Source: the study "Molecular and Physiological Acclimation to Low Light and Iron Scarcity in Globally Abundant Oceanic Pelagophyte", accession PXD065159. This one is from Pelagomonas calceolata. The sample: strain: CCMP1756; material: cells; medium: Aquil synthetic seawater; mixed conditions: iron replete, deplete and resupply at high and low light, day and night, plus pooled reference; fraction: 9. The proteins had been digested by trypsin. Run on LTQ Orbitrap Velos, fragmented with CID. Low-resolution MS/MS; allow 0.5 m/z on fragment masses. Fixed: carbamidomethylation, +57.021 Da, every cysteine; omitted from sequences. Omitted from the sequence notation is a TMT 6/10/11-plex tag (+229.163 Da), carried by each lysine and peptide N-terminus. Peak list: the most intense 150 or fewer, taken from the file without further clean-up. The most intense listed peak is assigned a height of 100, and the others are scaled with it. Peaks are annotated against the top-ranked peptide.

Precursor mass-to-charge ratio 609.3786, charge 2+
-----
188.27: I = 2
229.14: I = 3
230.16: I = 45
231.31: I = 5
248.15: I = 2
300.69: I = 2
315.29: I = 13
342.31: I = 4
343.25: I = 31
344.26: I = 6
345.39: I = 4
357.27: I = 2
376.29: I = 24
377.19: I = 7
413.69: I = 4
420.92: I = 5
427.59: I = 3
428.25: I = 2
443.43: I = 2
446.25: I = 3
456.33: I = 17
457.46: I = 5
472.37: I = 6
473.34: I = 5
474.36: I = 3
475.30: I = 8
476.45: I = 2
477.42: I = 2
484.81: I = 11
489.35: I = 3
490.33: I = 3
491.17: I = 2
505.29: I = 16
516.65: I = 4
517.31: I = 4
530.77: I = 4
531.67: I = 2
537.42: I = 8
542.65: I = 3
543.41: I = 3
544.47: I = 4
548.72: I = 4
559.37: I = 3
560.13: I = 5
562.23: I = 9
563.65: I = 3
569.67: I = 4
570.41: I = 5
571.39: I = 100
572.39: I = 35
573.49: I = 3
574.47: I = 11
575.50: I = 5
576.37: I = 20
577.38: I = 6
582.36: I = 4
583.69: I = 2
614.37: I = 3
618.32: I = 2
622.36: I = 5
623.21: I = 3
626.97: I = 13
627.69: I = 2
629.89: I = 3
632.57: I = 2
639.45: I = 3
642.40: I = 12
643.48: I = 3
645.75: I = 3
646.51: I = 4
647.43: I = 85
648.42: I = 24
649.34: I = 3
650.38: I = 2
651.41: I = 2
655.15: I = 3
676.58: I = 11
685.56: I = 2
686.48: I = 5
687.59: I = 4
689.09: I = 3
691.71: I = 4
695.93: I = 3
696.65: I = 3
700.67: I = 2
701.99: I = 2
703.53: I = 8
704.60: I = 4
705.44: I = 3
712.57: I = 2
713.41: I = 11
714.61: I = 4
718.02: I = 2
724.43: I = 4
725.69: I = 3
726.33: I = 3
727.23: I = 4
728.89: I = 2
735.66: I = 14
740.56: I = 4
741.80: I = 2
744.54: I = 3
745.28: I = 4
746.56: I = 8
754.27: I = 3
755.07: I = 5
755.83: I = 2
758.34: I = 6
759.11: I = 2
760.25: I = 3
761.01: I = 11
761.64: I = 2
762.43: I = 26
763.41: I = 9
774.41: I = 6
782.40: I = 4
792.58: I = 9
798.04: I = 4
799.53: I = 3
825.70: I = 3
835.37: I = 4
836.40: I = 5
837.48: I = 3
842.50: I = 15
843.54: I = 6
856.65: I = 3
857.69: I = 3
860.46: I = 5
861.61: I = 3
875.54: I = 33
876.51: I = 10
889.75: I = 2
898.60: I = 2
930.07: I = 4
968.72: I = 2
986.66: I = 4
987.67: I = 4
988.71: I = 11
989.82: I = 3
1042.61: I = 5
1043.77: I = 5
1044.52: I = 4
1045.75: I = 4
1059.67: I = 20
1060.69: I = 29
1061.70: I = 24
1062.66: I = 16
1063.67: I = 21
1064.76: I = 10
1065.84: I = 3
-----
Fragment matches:
376.29	y1 +K
505.29	y2 +E
576.37	y3 +A
647.43	y4 +A
762.43	y5 +D
875.54	y6 +L
343.25	b1 +L
456.33	b2 +L
571.39	b3 +D
642.40	b4 +A
713.41	b5 +A
842.50	b6 +E
559.37	y3-NH3
315.29	a1
543.41	a3
377.19	y1 13C
457.46	b2 13C
572.39	b3 13C
577.38	y3 13C
643.48	b4 13C
648.42	y4 13C
714.61	b5 13C
763.41	y5 13C
843.54	b6 13C
876.51	y6 13C
Candidates: {"LLDAAEK": 0.99}
Modified residues: only the fixed ones | Formula: C49[13C]8H98N10[15N]2O16 | Precursor mass error: -0.5 ppm | Matched intensity: 44% | Backbone bonds with an ion: 6 of 6 | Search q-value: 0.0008 | From protein: Uncharacterized protein (PECAL_2P09180, A0A8J2SJ65) | Residues: 269-275 | Species: Pelagomonas calceolata | Precursor neutral mass: 1216.743 Da | Order not shown by the fragments: none